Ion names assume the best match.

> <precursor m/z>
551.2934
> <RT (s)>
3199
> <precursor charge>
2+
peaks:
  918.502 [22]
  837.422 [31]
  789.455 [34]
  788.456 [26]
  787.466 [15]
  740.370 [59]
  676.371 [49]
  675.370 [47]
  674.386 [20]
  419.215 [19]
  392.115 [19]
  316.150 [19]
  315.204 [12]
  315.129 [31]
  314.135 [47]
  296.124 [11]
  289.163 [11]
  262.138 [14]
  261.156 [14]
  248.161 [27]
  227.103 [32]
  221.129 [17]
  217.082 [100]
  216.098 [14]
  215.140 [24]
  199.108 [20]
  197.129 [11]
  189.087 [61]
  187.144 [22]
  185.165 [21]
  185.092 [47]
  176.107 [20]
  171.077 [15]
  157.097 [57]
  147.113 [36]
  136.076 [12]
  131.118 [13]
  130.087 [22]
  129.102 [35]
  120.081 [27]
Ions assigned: 147.113 -> y1, 248.161 -> y2, 675.370 -> y7, 788.456 -> y8, 185.092 -> b2, 314.135 -> b3, 129.102 -> y1-18, 130.087 -> y1-17, 296.124 -> b3-18, 157.097 -> a2, 315.129 -> int GADA
Interpretation: SPEIGADAITK
Probability: 99%
Mods: none | Molecular formula: C47H80N12O18 | Precursor mass error: +0.8 ppm | Intensity explained: 34% | Species: Bombyx mori | Neutral mass: 1100.572 Da | Stretches of unproven order: S1-P2, G5-I9

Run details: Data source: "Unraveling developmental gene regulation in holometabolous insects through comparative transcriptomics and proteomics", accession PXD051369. Sample species: Bombyx mori. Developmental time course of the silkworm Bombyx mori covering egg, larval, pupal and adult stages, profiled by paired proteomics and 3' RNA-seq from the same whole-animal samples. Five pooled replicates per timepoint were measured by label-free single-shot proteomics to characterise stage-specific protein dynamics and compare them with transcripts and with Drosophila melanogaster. Sample conditions: material: whole animal; time: egg, freshly laid (white); stage: egg. Proteolysis: trypsin. Spectra from Orbitrap Exploris 480, fragmentation method HCD.